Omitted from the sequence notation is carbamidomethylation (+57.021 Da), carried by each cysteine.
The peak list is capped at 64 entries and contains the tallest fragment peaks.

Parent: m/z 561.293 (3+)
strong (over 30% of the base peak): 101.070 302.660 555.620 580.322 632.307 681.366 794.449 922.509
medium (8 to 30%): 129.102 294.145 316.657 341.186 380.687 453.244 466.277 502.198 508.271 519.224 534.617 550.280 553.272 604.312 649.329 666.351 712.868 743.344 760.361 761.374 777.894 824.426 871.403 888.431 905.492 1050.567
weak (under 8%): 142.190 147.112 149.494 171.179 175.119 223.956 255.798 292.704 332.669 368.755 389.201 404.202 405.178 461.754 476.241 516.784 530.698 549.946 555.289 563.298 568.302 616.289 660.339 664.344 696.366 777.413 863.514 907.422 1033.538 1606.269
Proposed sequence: KEM[+15.9949]NIQQLTNYRK [99%]
Chemical formula: C71H120N22O23S
Calculated monoisotopic mass: 1680.8617 Da
Cleavages seen: 10 of 12
Measured neutral mass: 1680.857 Da
Stretches of unproven order: K1-E2, Y11-R12
Fragment annotation: immonium Q at 101.070; y1-H2O at 129.102; y1 at 147.112; b5^2 at 316.657; y5-NH3^2 at 332.669; y5^2 at 341.186; b6^2 at 380.687; b3 at 405.178; y7-NH3^2 at 453.244; y7^2 at 461.754; y3 at 466.277; b4-NH3 at 502.198; y8-H2O^2 at 516.784; b4 at 519.224; prec-H2O^3 at 555.289; prec-NH3^3 at 555.620; y4-NH3 at 563.298; y4 at 580.322; a5 at 604.312; b5 at 632.307; y5-NH3 at 664.344; y5 at 681.366; b6-CH4SO at 696.366; y11^2 at 712.868; b6-NH3 at 743.344; b6 at 760.361; y6 at 794.449; b7-CH4SO at 824.426; b7-NH3 at 871.403; y7 at 922.509; y8-NH3 at 1033.538; y8 at 1050.567

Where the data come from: The specimen is from Homo sapiens. The proteins had been digested by trypsin. These are HCD spectra.